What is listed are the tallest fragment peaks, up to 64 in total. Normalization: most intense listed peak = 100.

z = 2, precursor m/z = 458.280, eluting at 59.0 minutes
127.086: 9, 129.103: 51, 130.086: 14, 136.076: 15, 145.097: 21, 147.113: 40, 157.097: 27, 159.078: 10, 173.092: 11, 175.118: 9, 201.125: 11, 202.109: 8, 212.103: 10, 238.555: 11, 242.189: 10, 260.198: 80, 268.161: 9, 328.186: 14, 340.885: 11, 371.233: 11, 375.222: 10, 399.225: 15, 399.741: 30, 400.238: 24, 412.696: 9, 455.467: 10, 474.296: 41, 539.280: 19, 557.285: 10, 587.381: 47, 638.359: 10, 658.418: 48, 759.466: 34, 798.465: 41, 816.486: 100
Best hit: VGTALVDIK
Match probability: 0.99
Mods: none | Intensity explained: 83% | Bonds covered: 8 of 8 | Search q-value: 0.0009 | Neutral mass: 914.545 Da | Order not shown by the fragments: none
Fragment matches: 129.10: a2, 130.09: y1-NH3, 145.10: int TA-CO, 147.11: y1, 157.10: b2, 159.08: int GT, 173.09: int TA, 242.19: y2-H2O, 260.20: y2, 328.19: int LVD, 371.23: y7-H2O++, 375.22: y3, 399.23: int ALVD, 399.74: y8-H2O++, 400.24: y8-NH3++, 474.30: y4, 587.38: y5, 638.36: b7-H2O, 658.42: y6, 759.47: y7, 798.47: y8-H2O, 816.49: y8

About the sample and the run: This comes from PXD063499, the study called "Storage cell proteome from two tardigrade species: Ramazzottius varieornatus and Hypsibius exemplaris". The study covers Ramazzottius varieornatus and Hypsibius exemplaris. Recorded for this sample: material: storage cells; treatment: starved 48 h. Proteins were proteolysed with trypsin. Recorded with HCD fragmentation (instrument: Orbitrap Exploris 480).